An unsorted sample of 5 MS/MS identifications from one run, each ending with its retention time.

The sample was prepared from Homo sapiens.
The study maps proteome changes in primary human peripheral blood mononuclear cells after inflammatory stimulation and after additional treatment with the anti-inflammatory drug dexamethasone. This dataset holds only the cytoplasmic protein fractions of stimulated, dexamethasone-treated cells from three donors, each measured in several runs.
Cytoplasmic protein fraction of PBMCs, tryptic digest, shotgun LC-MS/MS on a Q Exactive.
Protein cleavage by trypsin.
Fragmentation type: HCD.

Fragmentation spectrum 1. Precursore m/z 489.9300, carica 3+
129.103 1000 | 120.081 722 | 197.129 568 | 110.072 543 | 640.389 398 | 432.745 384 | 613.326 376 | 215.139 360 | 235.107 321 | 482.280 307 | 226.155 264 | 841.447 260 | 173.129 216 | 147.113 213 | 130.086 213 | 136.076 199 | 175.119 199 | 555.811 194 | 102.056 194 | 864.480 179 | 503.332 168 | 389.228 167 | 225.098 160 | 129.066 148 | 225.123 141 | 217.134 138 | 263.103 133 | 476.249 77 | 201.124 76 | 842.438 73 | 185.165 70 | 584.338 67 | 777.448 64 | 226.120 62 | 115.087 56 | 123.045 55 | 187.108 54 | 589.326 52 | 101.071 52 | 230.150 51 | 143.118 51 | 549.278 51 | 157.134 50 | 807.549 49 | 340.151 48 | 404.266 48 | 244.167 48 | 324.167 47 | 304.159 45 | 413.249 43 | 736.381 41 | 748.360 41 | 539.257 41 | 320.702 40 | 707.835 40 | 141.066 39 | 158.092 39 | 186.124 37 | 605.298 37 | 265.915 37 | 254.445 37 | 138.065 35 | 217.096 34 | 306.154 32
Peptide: ELDFVSHHVRTK
Chance of being right: 99%
Runners-up: nothing close
Labelled peaks: y1-H2O+ at 129.103; immonium F at 120.081; immonium H at 110.072; y5+ at 640.389; y7++ at 432.745; y10++ at 613.326; a2+ at 215.139; internal-DF-CO at 235.107; y8++ at 482.280; y1+ at 147.113; y1-NH3+ at 130.086; y9++ at 555.811; a1+ at 102.056; y7+ at 864.480; y4+ at 503.332; y6++ at 389.228; internal-SH at 225.098; b2-H2O+ at 225.123; internal-DF at 263.103; y6+ at 777.448; internal-VS at 187.108; y2-H2O+ at 230.150; b3-H2O+ at 340.151; y3+ at 404.266; internal-VSH at 324.167; y5++ at 320.702; internal-VSH-H2O at 306.154
RT: 10.4 min

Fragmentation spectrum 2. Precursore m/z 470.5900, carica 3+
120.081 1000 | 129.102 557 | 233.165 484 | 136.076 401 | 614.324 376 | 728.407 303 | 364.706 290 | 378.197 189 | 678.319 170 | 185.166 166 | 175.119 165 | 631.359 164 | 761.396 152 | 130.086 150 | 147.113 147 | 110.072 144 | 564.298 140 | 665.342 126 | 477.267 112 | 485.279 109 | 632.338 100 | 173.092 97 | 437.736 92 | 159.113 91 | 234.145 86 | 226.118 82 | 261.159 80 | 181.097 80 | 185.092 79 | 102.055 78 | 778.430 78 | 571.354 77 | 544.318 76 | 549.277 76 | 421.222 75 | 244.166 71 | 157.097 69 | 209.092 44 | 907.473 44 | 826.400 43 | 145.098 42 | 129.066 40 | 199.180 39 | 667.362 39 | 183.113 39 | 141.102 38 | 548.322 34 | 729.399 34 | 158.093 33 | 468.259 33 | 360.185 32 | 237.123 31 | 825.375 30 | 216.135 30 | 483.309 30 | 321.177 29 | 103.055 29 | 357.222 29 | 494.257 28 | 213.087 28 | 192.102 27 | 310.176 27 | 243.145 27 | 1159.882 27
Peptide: FLNKEITSVGSSK
Chance of being right: 90%
Runners-up: nothing close
Labelled peaks: immonium F at 120.081; y1-H2O+ at 129.102; a2+ at 233.165; b5-H2O+ at 614.324; b6-NH3++ at 364.706; y4+ at 378.197; y1-NH3+ at 130.086; y1+ at 147.113; y6+ at 564.298; y7+ at 665.342; y5+ at 477.267; b5+ at 632.338; y2+ at 234.145; b2+ at 261.159; immonium E at 102.055; y8+ at 778.430; internal-VG at 157.097; y9+ at 907.473; y4-H2O+ at 360.185; y2-H2O+ at 216.135; y3+ at 321.177; internal-NK at 243.145
RT: 31.0 min

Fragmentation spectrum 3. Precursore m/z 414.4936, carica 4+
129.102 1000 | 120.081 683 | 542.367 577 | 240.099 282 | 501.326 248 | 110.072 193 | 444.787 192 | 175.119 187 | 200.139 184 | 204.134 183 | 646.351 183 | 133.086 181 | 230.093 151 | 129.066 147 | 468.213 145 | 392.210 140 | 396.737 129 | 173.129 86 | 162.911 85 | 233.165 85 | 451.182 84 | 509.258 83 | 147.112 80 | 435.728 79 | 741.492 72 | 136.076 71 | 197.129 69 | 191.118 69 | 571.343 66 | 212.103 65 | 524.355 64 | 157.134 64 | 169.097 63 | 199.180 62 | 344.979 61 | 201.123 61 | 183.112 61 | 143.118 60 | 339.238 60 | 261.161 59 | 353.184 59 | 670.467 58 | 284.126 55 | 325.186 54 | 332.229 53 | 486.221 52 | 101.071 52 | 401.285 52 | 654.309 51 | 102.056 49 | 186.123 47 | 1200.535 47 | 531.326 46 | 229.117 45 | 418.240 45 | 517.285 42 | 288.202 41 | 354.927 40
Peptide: EQIDPALFAKPLKGK
Chance of being right: 99%
Runners-up: nothing close
Labelled peaks: y1-H2O+ at 129.102; immonium F at 120.081; y5+ at 542.367; b2-H2O+ at 240.099; y9++ at 501.326; y8++ at 444.787; y2+ at 204.134; b4-H2O+ at 468.213; y1+ at 147.112; y7+ at 741.492; internal-KPL at 339.238; b3-H2O+ at 353.184; y6+ at 670.467; internal-DPA at 284.126; y3+ at 332.229; b4+ at 486.221; immonium Q at 101.071; b6+ at 654.309; a1+ at 102.056; y2-H2O+ at 186.123
RT: 80.3 min

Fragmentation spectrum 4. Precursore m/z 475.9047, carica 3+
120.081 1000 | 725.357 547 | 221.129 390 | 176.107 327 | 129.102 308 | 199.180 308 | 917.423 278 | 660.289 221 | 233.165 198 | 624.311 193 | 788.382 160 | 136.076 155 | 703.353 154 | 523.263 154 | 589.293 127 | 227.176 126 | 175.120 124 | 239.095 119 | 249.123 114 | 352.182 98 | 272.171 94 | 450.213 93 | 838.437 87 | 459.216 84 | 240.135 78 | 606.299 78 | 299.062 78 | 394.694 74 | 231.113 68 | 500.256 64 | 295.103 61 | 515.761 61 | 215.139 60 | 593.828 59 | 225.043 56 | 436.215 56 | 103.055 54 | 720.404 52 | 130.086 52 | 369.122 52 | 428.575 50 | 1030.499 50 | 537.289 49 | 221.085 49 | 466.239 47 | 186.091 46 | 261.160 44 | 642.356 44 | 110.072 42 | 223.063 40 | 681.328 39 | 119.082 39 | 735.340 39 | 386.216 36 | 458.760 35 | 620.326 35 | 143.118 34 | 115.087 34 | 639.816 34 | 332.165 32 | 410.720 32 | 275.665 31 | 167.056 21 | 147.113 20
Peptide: FTFIEKC(+57.02)NNPR
Chance of being right: 99%
Runners-up: nothing close
Labelled peaks: immonium F at 120.081; a2+ at 221.129; y7+ at 917.423; y5+ at 660.289; internal-FI-CO at 233.165; y6+ at 788.382; y9++ at 589.293; y1+ at 175.120; b2+ at 249.123; y2+ at 272.171; y7-H2O++ at 450.213; y7++ at 459.216; y6++ at 394.694; b2-H2O+ at 231.113; y4+ at 500.256; y8++ at 515.761; y8+ at 1030.499; internal-FI at 261.160; y3+ at 386.216; y10++ at 639.816
RT: 31.6 min

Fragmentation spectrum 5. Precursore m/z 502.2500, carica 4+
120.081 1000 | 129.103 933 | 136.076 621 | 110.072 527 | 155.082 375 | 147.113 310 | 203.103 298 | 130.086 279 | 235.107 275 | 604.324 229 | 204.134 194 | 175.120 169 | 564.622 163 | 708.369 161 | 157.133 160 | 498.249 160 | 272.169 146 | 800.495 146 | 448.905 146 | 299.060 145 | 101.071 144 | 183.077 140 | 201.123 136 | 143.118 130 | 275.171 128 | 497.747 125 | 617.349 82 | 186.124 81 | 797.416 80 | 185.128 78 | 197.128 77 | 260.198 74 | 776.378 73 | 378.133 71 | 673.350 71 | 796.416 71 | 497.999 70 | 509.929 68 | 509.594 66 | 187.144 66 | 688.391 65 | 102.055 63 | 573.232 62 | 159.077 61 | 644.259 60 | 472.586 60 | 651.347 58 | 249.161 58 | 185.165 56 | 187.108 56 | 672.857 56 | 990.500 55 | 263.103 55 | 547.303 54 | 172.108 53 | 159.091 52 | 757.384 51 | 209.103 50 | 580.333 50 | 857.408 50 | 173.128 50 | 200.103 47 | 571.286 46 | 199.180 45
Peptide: QADFEAHNILRESGYAGK
Chance of being right: 99%
Runners-up: nothing close
Labelled peaks: immonium F at 120.081; y1-H2O+ at 129.103; immonium Y at 136.076; immonium H at 110.072; y1+ at 147.113; y1-NH3+ at 130.086; internal-YA at 235.107; y11++ at 604.324; y2+ at 204.134; y15+++ at 564.622; y13++ at 708.369; prec-H2O++++ 2nd isotope at 498.249; y12+++ at 448.905; a1+ at 101.071; b2-NH3+ at 183.077; y3+ at 275.171; prec-H2O++++ at 497.747; y2-H2O+ at 186.124; prec-H2O++++ isotope at 497.999; immonium E at 102.055; b5-H2O+ at 573.232; y13+++ at 472.586; y2-NH3+ at 187.108; y12++ at 672.857; internal-DF at 263.103; y10++ at 547.303; a2+ at 172.108; internal-AH at 209.103; b15-H2O++ at 857.408; b2+ at 200.103
RT: 63.6 min